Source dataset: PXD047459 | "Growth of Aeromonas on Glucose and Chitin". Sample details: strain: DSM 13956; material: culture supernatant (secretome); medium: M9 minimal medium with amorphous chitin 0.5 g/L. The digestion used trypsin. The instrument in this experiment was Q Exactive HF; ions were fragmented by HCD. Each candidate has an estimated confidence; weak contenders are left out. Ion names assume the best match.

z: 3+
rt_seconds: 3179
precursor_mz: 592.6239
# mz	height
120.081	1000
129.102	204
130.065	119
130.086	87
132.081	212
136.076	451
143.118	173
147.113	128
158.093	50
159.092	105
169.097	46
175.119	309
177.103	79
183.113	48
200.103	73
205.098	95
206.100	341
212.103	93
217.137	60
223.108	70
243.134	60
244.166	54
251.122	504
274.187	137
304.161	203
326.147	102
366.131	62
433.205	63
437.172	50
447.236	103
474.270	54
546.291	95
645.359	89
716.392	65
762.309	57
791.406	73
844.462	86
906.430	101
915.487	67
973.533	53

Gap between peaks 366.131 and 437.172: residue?
The spacing of 71.041 matches alanine (A), whose residue mass is 71.037.

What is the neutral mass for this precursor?
1774.850 Da, from (m/z − 1.00728) × 3.

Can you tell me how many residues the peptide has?
The peptide is 16 residues long.

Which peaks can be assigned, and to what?
  175.119 y1
  304.161 y2
  433.205 y3
  546.291 y4
  645.359 y5
  716.392 y6
  844.462 y7
  915.487 y8
  366.131 b3
  437.172 b4
  762.309 b7
  158.093 y1-NH3
  223.108 a2
  326.147 internal-PNN
  136.076 immonium Y

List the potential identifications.
YSDAPNNVAQAVIEER
Match probability: 99%